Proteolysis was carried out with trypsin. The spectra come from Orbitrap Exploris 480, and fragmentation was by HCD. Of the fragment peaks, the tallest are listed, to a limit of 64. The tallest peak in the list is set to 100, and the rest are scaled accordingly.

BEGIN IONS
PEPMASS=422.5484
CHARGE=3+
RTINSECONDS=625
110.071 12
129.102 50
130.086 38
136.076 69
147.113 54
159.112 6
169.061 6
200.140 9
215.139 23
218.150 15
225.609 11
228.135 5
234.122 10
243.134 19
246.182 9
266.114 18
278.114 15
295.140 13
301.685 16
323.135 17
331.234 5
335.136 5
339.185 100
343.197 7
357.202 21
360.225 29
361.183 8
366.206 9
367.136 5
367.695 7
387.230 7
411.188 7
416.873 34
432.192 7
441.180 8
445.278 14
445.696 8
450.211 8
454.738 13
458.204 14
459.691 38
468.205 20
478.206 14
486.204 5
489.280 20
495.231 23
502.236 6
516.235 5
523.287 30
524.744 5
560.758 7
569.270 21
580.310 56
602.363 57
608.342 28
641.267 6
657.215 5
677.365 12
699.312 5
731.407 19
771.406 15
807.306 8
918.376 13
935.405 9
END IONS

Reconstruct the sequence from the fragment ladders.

In neutral form, the 3+ precursor at m/z 422.5484 has a mass of 1264.623 Da.

Beginning at water plus a proton (19.018), read the y ions from the C-terminus:
y1 147.113: +128.095 = K
y2 218.150: +71.037 = A
y3 331.234: +113.084 = L/I
y4 445.278: +114.044 = N
y5 608.342: +163.064 = Y
y6 771.406: +163.064 = Y
MH+ exceeds the last y ion by 494.22, corresponding to an unread stretch

The b ions, taken from the N-terminus, build up from a proton (1.007):
b? 495.231: +494.224 = an unread stretch
b? 935.405: +440.174 = an unread stretch
End of the b ladder to MH+ - H2O: 312.22 = possibly R + R

Sequence with mass gaps: [494.224 Da]YYNLAK. L is written for L/I.

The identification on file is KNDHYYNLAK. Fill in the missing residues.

KNDH accounts for the 494.224 gap (calc. 494.224).
The peptide's calculated mass is 1264.620 Da.

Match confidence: 0.99
Peak labels:
ion	m/z
y1	147.113
y2	218.150
y3	331.234
y4	445.278
y5	608.342
y6	771.406
y7(2+)	454.738
y9(2+)	569.270
b4	495.231
b6(2+)	411.188
b7	935.405
b7(2+)	468.205
b8(2+)	524.744
y1-H2O	129.102
y1-NH3	130.086
y2-H2O	200.140
y9-NH3(2+)	560.758
b4-NH3	478.206
b5-NH3	641.267
b7-NH3	918.376
b7-NH3(2+)	459.691
b8-NH3(2+)	516.235
prec-NH3(3+)	416.873
internal NL	228.135
internal YN	278.114
internal NDH	367.136
internal YYN	441.180
Imm-H	110.071
Imm-Y	136.076